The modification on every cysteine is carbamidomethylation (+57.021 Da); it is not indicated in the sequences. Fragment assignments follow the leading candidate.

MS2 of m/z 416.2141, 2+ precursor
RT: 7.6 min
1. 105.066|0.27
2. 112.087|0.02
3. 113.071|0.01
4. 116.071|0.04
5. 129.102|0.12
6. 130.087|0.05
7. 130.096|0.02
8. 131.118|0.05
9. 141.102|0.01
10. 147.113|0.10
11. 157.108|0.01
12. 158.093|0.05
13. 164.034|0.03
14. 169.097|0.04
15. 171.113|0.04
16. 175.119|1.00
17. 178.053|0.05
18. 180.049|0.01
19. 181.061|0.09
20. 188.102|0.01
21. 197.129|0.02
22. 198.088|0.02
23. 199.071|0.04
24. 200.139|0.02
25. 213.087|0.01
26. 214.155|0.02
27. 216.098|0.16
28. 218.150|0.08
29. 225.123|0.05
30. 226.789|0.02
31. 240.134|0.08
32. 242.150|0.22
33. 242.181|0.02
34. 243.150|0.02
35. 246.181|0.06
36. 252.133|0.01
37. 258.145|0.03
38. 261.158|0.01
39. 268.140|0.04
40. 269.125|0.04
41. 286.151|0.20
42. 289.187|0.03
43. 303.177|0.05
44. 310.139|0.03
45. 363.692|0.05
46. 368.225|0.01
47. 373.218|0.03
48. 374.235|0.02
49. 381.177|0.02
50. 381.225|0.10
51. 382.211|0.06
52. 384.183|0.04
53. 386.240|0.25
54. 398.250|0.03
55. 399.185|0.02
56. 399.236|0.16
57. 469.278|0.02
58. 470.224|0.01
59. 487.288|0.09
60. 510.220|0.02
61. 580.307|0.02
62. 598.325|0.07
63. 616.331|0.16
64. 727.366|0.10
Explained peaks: 147.11 = y1 | 218.15 = y2 | 289.19 = y3 | 386.24 = y4 | 487.29 = y5 | 616.33 = y6 | 216.10 = b2 | 129.10 = y1-H2O | 130.09 = y1-NH3 | 200.14 = y2-H2O | 469.28 = y5-H2O | 598.33 = y6-H2O | 727.37 = y7-NH3 | 363.69 = y7-H2O 2+ | 198.09 = b2-H2O | 199.07 = b2-NH3 | 188.10 = a2 | 240.13 = int(PAA) | 399.19 = int(ETPA)
Candidate peptides:
* SQETPAAK [0.99]
Mods: none
Calculated monoisotopic mass: 830.4134 Da
Precursor error: +0.3 ppm
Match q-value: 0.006
Source protein: U1 small nuclear ribonucleoprotein A (Snrpa, Q62189)
Protein's organism: Mus musculus
Precursor neutral mass: 830.414 Da

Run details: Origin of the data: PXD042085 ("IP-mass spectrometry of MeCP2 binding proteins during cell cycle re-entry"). The sample originates from Mus musculus. Sample details: strain: NIH3T3; material: cells; time: 9 hours. Digested with trypsin. Instrument: Q Exactive.